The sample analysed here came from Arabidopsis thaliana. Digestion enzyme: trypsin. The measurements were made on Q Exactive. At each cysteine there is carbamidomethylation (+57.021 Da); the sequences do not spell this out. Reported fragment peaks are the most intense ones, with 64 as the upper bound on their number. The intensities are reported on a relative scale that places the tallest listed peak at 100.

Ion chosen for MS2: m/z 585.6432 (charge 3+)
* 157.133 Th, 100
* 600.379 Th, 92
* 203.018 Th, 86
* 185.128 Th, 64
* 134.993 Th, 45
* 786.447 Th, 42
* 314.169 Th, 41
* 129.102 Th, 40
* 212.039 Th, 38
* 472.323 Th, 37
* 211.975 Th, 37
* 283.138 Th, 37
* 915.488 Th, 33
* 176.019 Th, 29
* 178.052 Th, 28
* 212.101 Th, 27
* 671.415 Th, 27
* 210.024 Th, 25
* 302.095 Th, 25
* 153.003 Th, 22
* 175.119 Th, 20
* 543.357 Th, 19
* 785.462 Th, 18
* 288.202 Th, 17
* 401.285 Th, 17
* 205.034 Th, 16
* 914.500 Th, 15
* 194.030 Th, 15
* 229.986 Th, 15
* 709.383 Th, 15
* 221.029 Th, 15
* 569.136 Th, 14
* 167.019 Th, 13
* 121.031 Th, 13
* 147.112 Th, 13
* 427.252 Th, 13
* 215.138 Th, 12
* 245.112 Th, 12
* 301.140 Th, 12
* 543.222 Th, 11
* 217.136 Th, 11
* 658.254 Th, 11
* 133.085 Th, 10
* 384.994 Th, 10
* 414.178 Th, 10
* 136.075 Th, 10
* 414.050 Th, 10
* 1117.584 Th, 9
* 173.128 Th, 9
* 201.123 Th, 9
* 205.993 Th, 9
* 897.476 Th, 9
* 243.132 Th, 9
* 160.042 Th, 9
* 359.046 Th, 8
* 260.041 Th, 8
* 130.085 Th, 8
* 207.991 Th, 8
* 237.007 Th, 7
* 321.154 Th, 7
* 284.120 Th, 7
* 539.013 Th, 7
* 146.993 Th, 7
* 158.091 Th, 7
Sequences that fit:
1) AIELPNAMEN[+0.9840]AGAALIR, probability 0.90
Modifications: deamidation on N10; Elemental formula: C75H127N21O25S; Monoisotopic mass: 1753.9033 Da; Precursor error: +2.6 ppm; Bond coverage: 13 of 16; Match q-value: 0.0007; Precursor neutral mass: 1753.908 Da; Order not fixed by the main ion series: A1-I2, P5-A7
Assigned peaks:
* 157.133 Th, 100 [a2]
* 600.379 Th, 92 [y6]
* 203.018 Th, 86 [unassigned]
* 185.128 Th, 64 [b2]
* 134.993 Th, 45 [unassigned]
* 786.447 Th, 42 [y8]
* 314.169 Th, 41 [b3]
* 129.102 Th, 40 [unassigned]
* 212.039 Th, 38 [unassigned]
* 472.323 Th, 37 [y4]
* 211.975 Th, 37 [unassigned]
* 283.138 Th, 37 [PNA internal]
* 915.488 Th, 33 [y9]
* 176.019 Th, 29 [unassigned]
* 178.052 Th, 28 [unassigned]
* 212.101 Th, 27 [PN internal]
* 671.415 Th, 27 [y7]
* 210.024 Th, 25 [unassigned]
* 302.095 Th, 25 [unassigned]
* 153.003 Th, 22 [unassigned]
* 175.119 Th, 20 [y1]
* 543.357 Th, 19 [y5]
* 785.462 Th, 18 [unassigned]
* 288.202 Th, 17 [y2]
* 401.285 Th, 17 [y3]
* 205.034 Th, 16 [unassigned]
* 914.500 Th, 15 [unassigned]
* 194.030 Th, 15 [unassigned]
* 229.986 Th, 15 [unassigned]
* 709.383 Th, 15 [b7]
* 221.029 Th, 15 [unassigned]
* 569.136 Th, 14 [unassigned]
* 167.019 Th, 13 [unassigned]
* 121.031 Th, 13 [unassigned]
* 147.112 Th, 13 [unassigned]
* 427.252 Th, 13 [b4]
* 215.138 Th, 12 [IE-28 internal]
* 245.112 Th, 12 [unassigned]
* 301.140 Th, 12 [unassigned]
* 543.222 Th, 11 [PNAME internal]
* 217.136 Th, 11 [unassigned]
* 658.254 Th, 11 [unassigned]
* 133.085 Th, 10 [unassigned]
* 384.994 Th, 10 [unassigned]
* 414.178 Th, 10 [PNAM internal]
* 136.075 Th, 10 [unassigned]
* 414.050 Th, 10 [unassigned]
* 1117.584 Th, 9 [unassigned]
* 173.128 Th, 9 [unassigned]
* 201.123 Th, 9 [unassigned]
* 205.993 Th, 9 [unassigned]
* 897.476 Th, 9 [y9-18]
* 243.132 Th, 9 [IE internal]
* 160.042 Th, 9 [unassigned]
* 359.046 Th, 8 [unassigned]
* 260.041 Th, 8 [unassigned]
* 130.085 Th, 8 [unassigned]
* 207.991 Th, 8 [unassigned]
* 237.007 Th, 7 [unassigned]
* 321.154 Th, 7 [unassigned]
* 284.120 Th, 7 [unassigned]
* 539.013 Th, 7 [unassigned]
* 146.993 Th, 7 [unassigned]
* 158.091 Th, 7 [y1-17]